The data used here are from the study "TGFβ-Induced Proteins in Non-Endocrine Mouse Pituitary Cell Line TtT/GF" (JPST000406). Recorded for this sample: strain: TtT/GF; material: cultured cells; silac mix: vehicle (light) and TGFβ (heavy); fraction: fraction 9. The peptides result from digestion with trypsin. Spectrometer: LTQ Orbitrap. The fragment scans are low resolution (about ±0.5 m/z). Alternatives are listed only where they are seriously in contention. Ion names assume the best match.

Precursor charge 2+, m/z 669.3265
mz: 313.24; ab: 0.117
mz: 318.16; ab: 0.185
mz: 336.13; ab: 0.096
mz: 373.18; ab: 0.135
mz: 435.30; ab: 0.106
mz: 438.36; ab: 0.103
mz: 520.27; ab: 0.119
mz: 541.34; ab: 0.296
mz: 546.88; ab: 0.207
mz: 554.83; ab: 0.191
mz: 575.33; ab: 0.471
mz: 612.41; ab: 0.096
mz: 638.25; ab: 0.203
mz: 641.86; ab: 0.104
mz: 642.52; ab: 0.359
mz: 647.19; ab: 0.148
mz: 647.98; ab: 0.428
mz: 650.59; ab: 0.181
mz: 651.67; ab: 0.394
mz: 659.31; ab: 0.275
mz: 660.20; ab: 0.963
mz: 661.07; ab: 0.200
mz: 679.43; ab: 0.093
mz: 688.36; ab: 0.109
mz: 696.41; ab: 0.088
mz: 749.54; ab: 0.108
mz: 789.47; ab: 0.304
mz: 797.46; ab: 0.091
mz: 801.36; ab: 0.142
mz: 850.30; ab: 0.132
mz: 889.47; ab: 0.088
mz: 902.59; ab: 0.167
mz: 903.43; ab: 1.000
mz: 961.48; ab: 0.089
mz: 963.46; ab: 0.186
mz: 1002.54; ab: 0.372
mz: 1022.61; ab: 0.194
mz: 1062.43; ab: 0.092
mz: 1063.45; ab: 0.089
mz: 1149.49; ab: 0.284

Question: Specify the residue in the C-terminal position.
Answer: That is lysine (K).

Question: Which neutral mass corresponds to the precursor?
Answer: The value is 1336.638 Da, the product of (m/z − 1.00728) and 2.

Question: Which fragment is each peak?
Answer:
903.43 y_7
660.20 precursor-H2O^2
575.33 y_9^2
1002.54 y_8
642.52 y_5
789.47 y_6
541.34 y_4
1149.49 y_9
318.16 b_3-H2O
313.24 y_2
435.30 b_4
336.13 b_3
679.43 b_6-NH3
797.46 b_7
696.41 b_6

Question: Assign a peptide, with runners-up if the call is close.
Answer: TSFVNFTDIC[Carbamidomethyl]K[Label:13C(6)]
Estimated confidence: 0.99

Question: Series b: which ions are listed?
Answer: b3, b4, b6 and b7.

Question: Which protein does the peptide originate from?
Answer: Eukaryotic translation initiation factor 2 subunit 2 (Eif2s2, Q99L45), residues 215 to 225.

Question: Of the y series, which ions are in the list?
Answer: y2, y4, y5, y6, y7, y8 and y9.

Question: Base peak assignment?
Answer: Peak at m/z 903.43, assigned y_7: the last 7 residues (NFTDICK), charge 1+.